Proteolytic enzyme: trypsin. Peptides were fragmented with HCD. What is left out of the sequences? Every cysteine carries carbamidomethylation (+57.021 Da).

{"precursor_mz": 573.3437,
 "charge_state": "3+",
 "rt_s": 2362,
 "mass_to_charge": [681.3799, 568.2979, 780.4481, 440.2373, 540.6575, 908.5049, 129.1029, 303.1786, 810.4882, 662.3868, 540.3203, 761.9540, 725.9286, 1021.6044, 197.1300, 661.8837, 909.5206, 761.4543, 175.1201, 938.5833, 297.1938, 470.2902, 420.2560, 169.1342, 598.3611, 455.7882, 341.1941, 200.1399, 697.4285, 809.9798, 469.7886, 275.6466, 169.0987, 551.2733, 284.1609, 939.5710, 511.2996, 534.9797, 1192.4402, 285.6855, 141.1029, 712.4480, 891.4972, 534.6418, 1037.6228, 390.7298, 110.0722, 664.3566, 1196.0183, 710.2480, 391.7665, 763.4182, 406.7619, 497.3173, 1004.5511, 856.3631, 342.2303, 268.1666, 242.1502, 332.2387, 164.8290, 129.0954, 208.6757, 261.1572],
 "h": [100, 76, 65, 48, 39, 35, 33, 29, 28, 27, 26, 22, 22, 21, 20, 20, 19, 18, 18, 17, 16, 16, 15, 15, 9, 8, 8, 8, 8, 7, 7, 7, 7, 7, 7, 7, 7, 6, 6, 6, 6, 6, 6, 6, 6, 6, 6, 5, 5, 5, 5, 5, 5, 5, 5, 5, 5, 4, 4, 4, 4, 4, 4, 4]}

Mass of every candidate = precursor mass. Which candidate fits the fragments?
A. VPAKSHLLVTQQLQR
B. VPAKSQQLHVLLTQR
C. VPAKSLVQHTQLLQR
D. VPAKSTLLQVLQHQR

Option D: VPAKSTLLQVLQHQR.

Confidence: 99%
Assigned peaks:
ion	m/z
imm(H)	110.07
internal PA-28	141.10
internal PA	169.10
a2	169.13
y1	175.12
b2	197.13
internal AK	200.14
b5^2	242.15
b3	268.17
b6-17^2	284.16
internal PAK	297.19
y2	303.18
y5^2	341.19
y6^2	390.73
y3	440.24
b9^2	469.79
y8^2	511.30
y14^3	540.32
y14^3 13C	540.66
y4-17	551.27
y4	568.30
internal PAKSTL	598.36
y11^2	661.88
y11^2 13C	662.39
y5-17	664.36
y5	681.38
b7	697.43
y12^2	725.93
y13^2	761.45
y13^2 13C	761.95
y6-17	763.42
y6	780.45
y14^2	809.98
y7-17	891.50
y7	908.50
b9	938.58
y8-17	1004.55
y8	1021.60
b10	1037.62